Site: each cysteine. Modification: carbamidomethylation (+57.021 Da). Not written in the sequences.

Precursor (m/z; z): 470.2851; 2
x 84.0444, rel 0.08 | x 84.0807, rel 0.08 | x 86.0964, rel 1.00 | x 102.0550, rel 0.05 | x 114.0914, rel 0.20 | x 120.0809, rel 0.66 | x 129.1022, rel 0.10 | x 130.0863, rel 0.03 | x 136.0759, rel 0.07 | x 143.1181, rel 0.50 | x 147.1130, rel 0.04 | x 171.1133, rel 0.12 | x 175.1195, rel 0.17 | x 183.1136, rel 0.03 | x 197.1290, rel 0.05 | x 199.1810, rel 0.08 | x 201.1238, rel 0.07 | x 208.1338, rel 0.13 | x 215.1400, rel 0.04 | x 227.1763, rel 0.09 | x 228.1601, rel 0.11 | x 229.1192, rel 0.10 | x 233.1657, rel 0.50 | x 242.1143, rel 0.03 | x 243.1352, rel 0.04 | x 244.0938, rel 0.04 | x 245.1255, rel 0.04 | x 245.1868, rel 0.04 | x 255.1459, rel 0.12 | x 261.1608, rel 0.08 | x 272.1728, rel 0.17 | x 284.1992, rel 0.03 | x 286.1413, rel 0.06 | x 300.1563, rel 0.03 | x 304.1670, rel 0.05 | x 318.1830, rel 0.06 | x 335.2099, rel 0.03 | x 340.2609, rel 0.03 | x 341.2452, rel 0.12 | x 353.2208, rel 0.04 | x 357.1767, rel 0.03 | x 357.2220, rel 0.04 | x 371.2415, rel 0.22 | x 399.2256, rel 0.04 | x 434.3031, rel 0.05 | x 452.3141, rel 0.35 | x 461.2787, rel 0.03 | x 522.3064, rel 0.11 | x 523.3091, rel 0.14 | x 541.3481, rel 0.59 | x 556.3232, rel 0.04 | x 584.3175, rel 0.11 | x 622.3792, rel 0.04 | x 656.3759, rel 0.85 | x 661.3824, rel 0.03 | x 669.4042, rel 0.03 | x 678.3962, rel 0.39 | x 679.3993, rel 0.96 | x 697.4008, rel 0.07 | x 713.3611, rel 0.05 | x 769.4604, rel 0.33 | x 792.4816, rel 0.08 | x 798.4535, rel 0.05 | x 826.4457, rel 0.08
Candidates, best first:
1) GLLDAVVPR - 99%
Modified residues: none
Elemental formula: C42H74N12O12
Precursor error: +0.8 ppm
Intensity explained: 46%
Backbone bonds with an ion: 6 of 8
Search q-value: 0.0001
Source protein: Acetyl-coenzyme A carboxylase carboxyl transferase subunit beta, chloroplastic (accD, P18823)
Location: 562-570
Taxon: Pisum sativum
Observed mass: 938.556 Da
Order not fixed by the main ion series: G1-L2, A5-V6
Fragment annotation: 86.0964 imm L/I, 143.1181 a2, 171.1133 b2, 175.1195 y1, 197.1290 int. VP, 199.1810 int. LL-28, 201.1238 int. LD-28, 227.1763 int. LL, 229.1192 int. LD, 255.1459 y2-17, 272.1728 y2, 284.1992 b3, 286.1413 int. DAV, 300.1563 int. LDA, 371.2415 y3, 399.2256 b4, 461.2787 p-18(2+), 541.3481 y5, 656.3759 y6, 769.4604 y7

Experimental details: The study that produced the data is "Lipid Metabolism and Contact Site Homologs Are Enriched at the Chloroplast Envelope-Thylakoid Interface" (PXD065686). The sample analysed here came from Lathyrus oleraceus. Recorded for this sample: material: chloroplast membrane fraction; extract: sucrose gradient membrane fraction, in-gel tryptic digest. enzyme=trypsin. Acquired on Orbitrap Eclipse.